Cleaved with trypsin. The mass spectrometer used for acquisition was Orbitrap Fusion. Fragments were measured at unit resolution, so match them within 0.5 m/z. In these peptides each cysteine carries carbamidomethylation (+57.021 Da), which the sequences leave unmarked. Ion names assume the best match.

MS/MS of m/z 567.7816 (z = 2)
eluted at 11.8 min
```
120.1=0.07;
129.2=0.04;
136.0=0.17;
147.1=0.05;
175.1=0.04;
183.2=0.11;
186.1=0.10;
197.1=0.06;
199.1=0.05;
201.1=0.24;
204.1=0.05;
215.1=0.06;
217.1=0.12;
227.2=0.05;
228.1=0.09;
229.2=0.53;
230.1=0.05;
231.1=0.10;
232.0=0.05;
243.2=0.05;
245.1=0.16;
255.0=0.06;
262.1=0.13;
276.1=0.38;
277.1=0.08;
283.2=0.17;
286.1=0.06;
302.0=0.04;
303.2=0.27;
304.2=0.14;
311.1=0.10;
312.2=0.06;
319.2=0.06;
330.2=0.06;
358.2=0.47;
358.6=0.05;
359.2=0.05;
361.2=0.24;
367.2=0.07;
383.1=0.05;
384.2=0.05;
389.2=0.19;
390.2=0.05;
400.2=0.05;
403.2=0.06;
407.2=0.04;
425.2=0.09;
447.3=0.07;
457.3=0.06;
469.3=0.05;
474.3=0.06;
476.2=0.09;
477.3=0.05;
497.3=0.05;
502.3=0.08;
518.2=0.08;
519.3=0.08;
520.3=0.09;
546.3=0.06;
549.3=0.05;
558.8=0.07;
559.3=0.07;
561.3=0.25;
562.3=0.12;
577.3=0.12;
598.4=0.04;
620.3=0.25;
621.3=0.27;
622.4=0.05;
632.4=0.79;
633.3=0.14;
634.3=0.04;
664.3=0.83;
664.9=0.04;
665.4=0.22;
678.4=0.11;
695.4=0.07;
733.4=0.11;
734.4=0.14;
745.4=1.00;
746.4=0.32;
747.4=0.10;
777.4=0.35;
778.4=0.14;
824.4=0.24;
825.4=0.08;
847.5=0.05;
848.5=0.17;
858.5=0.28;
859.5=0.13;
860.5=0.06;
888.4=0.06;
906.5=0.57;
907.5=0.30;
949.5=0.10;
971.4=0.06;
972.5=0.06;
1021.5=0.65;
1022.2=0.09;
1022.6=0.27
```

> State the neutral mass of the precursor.
It comes to 1133.549 Da, via (m/z − 1.00728) × 2.

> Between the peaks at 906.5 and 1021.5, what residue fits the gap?
The spacing comes out at 115.0. That corresponds to aspartate (D), residue mass 115.0.

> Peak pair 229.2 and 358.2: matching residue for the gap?
The match is glutamate (E): gap 129.0, residue mass 129.0.

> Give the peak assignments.
129.2 y1-H2O
147.1 y1
201.1 a2
229.2 b2
262.1 y2
330.2 a3
358.2 b3
361.2 y3
389.2 y7++
476.2 y4
558.8 prec-H2O++
577.3 y5
664.3 y6
777.4 y7
778.4 y7 iso1
888.4 y8-H2O
906.5 y8
907.5 y8 iso1
1021.5 y9

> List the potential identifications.
IDEISTDVDK
Probability correct: 99%

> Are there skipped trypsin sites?
The peptide contains none.

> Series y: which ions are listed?
y1, y2, y3, y4, y5, y6, y7, y8 and y9.

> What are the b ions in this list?
b2 and b3.